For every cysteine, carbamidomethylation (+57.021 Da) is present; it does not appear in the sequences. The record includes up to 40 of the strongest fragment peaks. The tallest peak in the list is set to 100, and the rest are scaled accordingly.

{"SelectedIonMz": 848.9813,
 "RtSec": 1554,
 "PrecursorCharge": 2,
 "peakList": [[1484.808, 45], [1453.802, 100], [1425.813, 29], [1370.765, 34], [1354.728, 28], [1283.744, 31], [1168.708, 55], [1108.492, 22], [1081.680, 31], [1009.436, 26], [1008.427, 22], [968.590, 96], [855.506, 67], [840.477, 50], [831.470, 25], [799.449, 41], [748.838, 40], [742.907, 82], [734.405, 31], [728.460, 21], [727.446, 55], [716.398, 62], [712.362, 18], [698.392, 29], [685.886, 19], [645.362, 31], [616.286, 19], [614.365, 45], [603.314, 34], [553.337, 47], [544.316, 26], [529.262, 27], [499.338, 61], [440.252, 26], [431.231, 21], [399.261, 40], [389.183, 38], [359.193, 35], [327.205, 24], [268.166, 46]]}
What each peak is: 499.338 (y4), 614.365 (y5), 727.446 (y6), 855.506 (y7), 968.590 (y8), 1081.680 (y9), 1168.708 (y10), 1283.744 (y11), 1370.765 (y12), 685.886 (y12 2+), 1484.808 (y13), 742.907 (y13 2+), 799.449 (y14 2+), 327.205 (b3), 529.262 (b5), 1354.728 (b12), 1453.802 (b13), 1425.813 (a13), 840.477 (precursor-NH3 2+)
Likeliest peptide: VLNSDSILQIDRVPK
Estimated confidence: 99%
Not ruled out: nothing close
Elemental formula: C74H129N21O24 | Monoisotopic mass: 1695.9519 Da | Precursor mass error: -2.3 ppm | Intensity explained: 58% | Backbone bonds with an ion: 13 of 14 | Organism: Myxococcus xanthus | Observed mass: 1695.948 Da | Residues the ladder does not order: P14-K15

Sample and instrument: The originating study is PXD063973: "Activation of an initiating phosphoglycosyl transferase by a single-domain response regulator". Source organism: Myxococcus xanthus DK 1622. Sample details: strain: DK1622 background; material: cells. The proteins had been digested by trypsin. Acquisition details: instrument Orbitrap Exploris 480, fragmentation HCD.